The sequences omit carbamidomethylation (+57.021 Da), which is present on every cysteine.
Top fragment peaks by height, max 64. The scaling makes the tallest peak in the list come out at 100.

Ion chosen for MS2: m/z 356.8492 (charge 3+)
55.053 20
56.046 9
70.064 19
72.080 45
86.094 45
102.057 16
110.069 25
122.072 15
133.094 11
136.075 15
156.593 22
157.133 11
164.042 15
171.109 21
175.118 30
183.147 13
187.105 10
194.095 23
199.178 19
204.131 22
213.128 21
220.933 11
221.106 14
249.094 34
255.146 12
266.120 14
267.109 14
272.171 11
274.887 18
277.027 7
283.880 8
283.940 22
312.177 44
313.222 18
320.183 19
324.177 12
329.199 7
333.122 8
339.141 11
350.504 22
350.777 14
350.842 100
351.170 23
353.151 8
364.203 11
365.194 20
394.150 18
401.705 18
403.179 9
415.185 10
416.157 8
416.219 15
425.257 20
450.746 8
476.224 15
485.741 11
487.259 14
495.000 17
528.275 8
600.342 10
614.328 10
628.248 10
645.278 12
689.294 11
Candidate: EHYDVIHR - 95%
Modifications: none
Molecular formula: C47H69N15O14
Calculated monoisotopic mass: 1067.5148 Da
Error: +10.2 ppm
Matched intensity: 41%
Bond coverage: 5 of 7
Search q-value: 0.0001
Measured neutral mass: 1067.526 Da
Order not fixed by the main ion series: E1-H2, D4-V5
Peak labels: 175.118 (y1), 312.177 (y2), 156.593 (y2++), 425.257 (y3), 320.183 (y5++), 267.109 (b2), 249.094 (b2-H2O), 102.057 (a1), 350.842 (p-H2O+++), 351.170 (p-NH3+++), 416.157 (int. HYD), 72.080 (immonium V), 86.094 (immonium L/I), 110.069 (immonium H), 136.075 (immonium Y)

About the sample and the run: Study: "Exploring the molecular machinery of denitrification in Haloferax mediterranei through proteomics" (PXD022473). Taxon: Haloferax mediterranei ATCC 33500. The study characterises the membrane proteome of the haloarchaeon Haloferax mediterranei grown anaerobically with nitrate (denitrifying conditions). Membranes were solubilised with Triton X-100 into micelles, which were enriched for denitrification enzymes by two anion-exchange chromatography steps, and the crude extract and eluates were analysed by LC-MS/MS. Conditions of this sample: strain: R-4 (ATCC 33500); material: membrane fraction (detergent micelles); genotype: wild type; treatment: anaerobic with 50 mM nitrate (denitrifying); time: 6 days anaerobic incubation; medium: 20% salt water with 0.5% yeast extract; extract: Triton X-100 solubilised membrane proteins; method: reversed-phase peptide LC, positive ESI QTOF, Auto MS/MS. Proteins were subjected to digestion with trypsin. The peptide ions were fragmented by CID.